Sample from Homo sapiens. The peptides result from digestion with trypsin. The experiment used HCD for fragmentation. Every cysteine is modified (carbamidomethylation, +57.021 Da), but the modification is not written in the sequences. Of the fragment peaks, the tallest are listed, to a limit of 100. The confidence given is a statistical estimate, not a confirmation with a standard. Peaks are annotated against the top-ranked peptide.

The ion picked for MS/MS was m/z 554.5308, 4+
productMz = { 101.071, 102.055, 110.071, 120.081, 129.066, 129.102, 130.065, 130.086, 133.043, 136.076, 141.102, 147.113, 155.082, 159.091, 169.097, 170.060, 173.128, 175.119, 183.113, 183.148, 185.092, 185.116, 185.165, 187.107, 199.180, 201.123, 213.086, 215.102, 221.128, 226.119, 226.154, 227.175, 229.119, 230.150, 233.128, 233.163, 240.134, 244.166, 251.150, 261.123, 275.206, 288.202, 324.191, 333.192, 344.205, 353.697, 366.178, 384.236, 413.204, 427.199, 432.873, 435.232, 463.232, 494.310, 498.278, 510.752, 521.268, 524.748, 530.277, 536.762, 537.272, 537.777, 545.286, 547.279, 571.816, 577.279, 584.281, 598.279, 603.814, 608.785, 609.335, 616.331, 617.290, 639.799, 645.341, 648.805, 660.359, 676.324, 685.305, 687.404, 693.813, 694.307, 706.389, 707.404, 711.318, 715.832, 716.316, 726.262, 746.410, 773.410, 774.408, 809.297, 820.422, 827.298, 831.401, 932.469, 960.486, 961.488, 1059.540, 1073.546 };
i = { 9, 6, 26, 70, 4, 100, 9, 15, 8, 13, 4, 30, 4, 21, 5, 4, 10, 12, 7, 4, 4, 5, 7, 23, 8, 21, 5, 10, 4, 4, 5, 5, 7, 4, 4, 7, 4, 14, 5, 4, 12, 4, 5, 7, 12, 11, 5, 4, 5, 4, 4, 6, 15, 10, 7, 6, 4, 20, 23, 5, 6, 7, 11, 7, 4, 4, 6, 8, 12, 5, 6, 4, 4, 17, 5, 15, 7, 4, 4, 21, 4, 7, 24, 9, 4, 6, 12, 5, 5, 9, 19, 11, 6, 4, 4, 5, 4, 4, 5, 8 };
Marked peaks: y1 +K (147.113), y2 +P (244.166), y4 +LH (494.310), y5 +D (609.335), y6 +P (706.389), y6++ (353.697), b8++ (524.748), b9++ +F (598.279), b10++ +T (648.805), b10+++ (432.873), y1-H2O (129.102), y1-NH3 (130.086), y2-H2O (226.154), b10-H2O++ (639.799), int(DLH) (366.178), int(PDLH) (463.232), imm E (102.055), imm H (110.071), imm F (120.081), imm C(cam) (133.043), imm Y (136.076)
Plausible peptides:
1. KVYRPEDCFTVNPDLHPK (confidence 0.99)
Modified residues: only the fixed ones
Elemental formula: C99H151N27O29S
Matched intensity: 43%
Bond coverage: 8 of 17
Precursor neutral mass: 2214.094 Da